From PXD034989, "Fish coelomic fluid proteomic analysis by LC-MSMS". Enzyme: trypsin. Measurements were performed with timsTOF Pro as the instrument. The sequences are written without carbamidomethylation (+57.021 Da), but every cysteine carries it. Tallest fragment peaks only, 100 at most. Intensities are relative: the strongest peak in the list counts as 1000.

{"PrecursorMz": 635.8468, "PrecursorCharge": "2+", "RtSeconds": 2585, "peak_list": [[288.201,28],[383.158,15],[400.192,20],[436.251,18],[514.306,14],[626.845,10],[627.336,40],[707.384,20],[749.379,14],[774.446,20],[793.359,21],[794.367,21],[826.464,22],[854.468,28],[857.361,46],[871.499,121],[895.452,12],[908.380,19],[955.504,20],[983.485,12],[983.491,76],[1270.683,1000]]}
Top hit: NERPPIFEIR
Confidence in the match: strong, 90%
Runners-up: NERPPLFEIR (very weak, 10%)
The I/L forms fit the peaks equally well.
Chemical formula: C57H91N17O16 | Calculated monoisotopic mass: 1269.6830 Da | Matched intensity: 86% | Bond coverage: 5 of 9 | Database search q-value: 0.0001 | Observed mass: 1269.679 Da
Peaks accounted for (top candidate): 288.201 y2, 400.192 b3, 436.251 y7++, 514.306 y8++, 626.845 parent-H2O++, 627.336 parent-NH3++, 707.384 b6, 774.446 y6, 871.499 y7, 983.491 b8, 1270.683 parent